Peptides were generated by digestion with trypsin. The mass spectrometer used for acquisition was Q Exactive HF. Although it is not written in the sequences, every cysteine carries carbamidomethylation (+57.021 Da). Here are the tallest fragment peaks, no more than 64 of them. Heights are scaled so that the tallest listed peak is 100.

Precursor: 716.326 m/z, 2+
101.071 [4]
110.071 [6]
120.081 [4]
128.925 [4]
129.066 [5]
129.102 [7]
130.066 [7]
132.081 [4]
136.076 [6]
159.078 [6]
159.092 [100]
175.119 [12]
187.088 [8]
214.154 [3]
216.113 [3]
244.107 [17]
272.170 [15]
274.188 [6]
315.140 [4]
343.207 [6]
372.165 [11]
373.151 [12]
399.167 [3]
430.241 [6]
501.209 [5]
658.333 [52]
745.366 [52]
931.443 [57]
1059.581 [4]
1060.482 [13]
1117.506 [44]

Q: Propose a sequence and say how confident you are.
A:
  AGWGEWSPMSAPR, probability 0.99

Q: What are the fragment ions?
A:
y1 175.119
y2 272.170
y3 343.207
y4 430.241
y6 658.333
y7 745.366
y8 931.443
y9 1060.482
y10 1117.506
b2 129.066
b3 315.140
b4 372.165
b5 501.209
a2 101.071
SA internal 159.078
GW-28 internal 216.113
GW internal 244.107
WGE internal 373.151
imm W 159.092